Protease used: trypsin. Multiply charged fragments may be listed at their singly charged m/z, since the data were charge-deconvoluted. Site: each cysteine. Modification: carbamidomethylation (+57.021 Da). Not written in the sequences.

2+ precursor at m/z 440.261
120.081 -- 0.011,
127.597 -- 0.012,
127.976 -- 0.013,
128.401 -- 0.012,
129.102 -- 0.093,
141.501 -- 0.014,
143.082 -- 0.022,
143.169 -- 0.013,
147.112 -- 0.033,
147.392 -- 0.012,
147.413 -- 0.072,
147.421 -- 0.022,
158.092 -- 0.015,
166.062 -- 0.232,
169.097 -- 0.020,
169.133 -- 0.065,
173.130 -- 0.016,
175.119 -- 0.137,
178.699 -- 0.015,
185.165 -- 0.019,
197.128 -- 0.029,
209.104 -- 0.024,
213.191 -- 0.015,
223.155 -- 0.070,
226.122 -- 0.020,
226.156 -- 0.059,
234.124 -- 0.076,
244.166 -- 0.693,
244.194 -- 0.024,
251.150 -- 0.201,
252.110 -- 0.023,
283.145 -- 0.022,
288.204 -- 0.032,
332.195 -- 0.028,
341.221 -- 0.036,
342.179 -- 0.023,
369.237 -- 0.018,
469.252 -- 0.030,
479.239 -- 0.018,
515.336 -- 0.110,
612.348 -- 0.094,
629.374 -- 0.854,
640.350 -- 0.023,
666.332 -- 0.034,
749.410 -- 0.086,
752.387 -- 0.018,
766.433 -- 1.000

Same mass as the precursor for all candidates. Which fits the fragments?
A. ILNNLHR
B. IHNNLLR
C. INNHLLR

B, which is IHNNLLR. Matched b and y ions: 3 for A, 7 for B and 5 for C.

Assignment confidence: 0.99
Peaks accounted for:
175.119 → y1
288.204 → y2
515.336 → y4
629.374 → y5
766.433 → y6
251.150 → b2
479.239 → b4
158.092 → y1-17
612.348 → y5-17
749.410 → y6-17
223.155 → a2
252.110 → internal-HN
341.221 → internal-NLL
342.179 → internal-NNL